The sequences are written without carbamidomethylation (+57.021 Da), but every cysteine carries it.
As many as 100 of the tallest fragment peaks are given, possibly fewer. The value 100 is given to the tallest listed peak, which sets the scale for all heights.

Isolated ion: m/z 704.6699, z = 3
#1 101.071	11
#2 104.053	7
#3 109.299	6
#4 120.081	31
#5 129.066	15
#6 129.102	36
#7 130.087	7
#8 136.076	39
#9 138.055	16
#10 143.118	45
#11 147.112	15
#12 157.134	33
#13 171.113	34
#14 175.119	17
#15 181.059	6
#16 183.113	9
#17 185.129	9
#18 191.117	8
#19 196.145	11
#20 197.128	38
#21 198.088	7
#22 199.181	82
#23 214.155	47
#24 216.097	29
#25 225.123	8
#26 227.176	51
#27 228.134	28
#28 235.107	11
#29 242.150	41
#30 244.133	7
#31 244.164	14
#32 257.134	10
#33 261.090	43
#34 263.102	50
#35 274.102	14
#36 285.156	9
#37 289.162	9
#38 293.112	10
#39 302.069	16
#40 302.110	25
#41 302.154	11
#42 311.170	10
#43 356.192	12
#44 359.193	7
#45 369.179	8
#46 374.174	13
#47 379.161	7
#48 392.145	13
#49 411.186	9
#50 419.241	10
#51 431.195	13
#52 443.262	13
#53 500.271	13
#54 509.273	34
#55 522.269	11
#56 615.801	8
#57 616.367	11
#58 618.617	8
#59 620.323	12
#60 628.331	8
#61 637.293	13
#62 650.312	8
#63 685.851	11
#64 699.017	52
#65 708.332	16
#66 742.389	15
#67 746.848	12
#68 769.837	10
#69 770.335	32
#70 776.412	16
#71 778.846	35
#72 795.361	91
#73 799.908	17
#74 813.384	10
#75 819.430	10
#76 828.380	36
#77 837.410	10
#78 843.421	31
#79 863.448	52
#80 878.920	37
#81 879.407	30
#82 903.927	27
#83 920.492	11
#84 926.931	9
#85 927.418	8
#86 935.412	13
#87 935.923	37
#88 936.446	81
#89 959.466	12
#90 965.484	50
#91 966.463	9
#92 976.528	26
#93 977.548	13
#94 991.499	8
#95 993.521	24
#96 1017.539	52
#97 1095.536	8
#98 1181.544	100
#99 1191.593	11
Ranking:
1) AGINTVQELTNKSEADM(+15.99)M(+15.99)K | 0.90
Modified residues: oxidation on M17 and oxidation on M18 | Explained intensity: 20% | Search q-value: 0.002 | Order not fixed by the main ion series: A1-G2, Q7-E8, L9-M18
Fragment annotation:
a2	101.07
Imm-M	104.05
b2	129.07
y1-H2O	129.10
y1-NH3	130.09
y1	147.11
a3	214.16
b3	242.15
b4	356.19
y11 2+	650.31
y13-CH4SO 2+	746.85
y13-H2O 2+	769.84
y13-NH3 2+	770.34
y13 2+	778.85
y14 2+	828.38
y15 2+	878.92
y16-CH4SO 2+	903.93
y16-H2O 2+	926.93
y16-NH3 2+	927.42
y16 2+	935.92

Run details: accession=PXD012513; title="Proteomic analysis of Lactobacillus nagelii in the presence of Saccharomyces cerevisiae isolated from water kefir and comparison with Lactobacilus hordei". Proteins were proteolysed with trypsin. Peptides were fragmented with HCD and the spectra were recorded on Q Exactive HF.